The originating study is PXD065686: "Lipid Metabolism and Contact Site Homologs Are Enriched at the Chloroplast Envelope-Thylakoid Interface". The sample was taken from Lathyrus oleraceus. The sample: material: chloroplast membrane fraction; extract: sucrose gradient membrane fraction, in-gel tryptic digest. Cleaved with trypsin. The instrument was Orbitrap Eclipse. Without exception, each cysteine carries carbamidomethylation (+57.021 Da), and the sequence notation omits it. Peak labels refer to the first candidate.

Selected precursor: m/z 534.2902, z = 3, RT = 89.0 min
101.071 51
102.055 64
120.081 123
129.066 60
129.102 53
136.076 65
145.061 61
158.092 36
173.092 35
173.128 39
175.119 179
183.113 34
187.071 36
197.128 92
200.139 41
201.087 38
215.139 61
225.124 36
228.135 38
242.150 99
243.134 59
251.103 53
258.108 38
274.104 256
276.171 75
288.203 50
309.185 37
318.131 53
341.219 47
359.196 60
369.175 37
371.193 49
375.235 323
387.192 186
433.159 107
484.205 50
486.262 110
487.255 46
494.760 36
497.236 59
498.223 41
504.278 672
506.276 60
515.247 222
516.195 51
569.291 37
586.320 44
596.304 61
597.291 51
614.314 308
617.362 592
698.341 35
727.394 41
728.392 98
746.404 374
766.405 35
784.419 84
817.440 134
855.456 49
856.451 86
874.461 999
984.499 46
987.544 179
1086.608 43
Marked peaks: 101.071 imm. Q, 102.055 imm. E, 129.066 internal GA, 145.061 b2, 158.092 y1-NH3, 173.092 internal AE-CO, 175.119 y1, 187.071 internal GE, 200.139 internal QV-CO, 201.087 internal AE, 215.139 internal EI-CO, 225.124 internal EI-H2O, 228.135 internal QV, 242.150 internal IQ, 243.134 internal EI, 258.108 internal GAE, 274.104 b3, 288.203 y2, 309.185 y5++, 341.219 internal IQV, 369.175 b4-H2O, 371.193 internal EIQ, 375.235 y3, 387.192 b4, 486.262 y4-H2O, 487.255 y4-NH3, 497.236 b5-H2O, 498.223 b5-NH3, 504.278 y4, 515.247 b5, 586.320 a6, 596.304 b6-H2O, 597.291 b6-NH3, 614.314 b6, 617.362 y5, 727.394 b7, 728.392 y6-H2O, 746.404 y6, 766.405 b8-H2O, 784.419 b8, 817.440 y7, 855.456 b9, 856.451 y8-H2O, 874.461 y8, 984.499 b10, 987.544 y9, 1086.608 y10
First choice: SGEIQVLGAEIESIR (very strong)
Modified residues: none | Formula: C68H117N19O25 | Calculated mass: 1599.8468 Da | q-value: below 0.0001 | Organism: Pisum sativum | Observed mass: 1599.849 Da | Stretches of unproven order: S1-G2